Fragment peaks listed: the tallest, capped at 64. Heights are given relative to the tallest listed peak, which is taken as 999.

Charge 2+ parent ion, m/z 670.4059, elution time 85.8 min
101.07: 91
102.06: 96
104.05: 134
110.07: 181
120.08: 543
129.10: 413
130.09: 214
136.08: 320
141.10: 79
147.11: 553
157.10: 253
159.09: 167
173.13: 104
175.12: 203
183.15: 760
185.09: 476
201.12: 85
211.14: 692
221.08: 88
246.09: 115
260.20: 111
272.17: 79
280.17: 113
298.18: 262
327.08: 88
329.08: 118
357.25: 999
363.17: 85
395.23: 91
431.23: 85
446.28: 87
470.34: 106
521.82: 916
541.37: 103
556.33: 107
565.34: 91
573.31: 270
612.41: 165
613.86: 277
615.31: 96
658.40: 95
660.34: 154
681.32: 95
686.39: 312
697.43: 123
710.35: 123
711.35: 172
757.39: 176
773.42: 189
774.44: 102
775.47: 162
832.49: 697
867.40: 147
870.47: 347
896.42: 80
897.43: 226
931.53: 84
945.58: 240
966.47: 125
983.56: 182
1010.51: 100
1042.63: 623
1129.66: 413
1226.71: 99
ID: IPSPLGYAAIPIK
Conf.: 0.99
Elemental formula: C65H106N14O16; Bonds covered: 12 of 12; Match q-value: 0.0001; Source protein: Ribosomal RNA-processing protein 7 homolog A (RRP7A, Q9Y3A4); Protein's organism: Homo sapiens
Ions assigned: y_1-H2O = 129.10 | y_1-NH3 = 130.09 | Y immonium = 136.08 | y_1 = 147.11 | int PS-CO = 157.10 | a_2 = 183.15 | int PS = 185.09 | b_2 = 211.14 | y_2 = 260.20 | b_3-H2O = 280.17 | b_3 = 298.18 | y_3 = 357.25 | int GYAA = 363.17 | b_4 = 395.23 | int PLGY = 431.23 | y_4 = 470.34 | y_10++ = 521.82 | y_5 = 541.37 | y_11-H2O++ = 556.33 | b_6 = 565.34 | int PLGYAA = 573.31 | y_6 = 612.41 | y_12++ = 613.86 | int PSPLGY = 615.31 | y_7 = 775.47 | y_8 = 832.49 | b_9 = 870.47 | y_9 = 945.58 | b_10 = 983.56 | y_10 = 1042.63 | y_11 = 1129.66 | y_12 = 1226.71

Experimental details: Organism: Homo sapiens. Sample details: material: cells; extract: anti-Flag immunoprecipitation. Enzyme used for proteolysis: trypsin. Note that the data were acquired on Q Exactive HF with HCD fragmentation.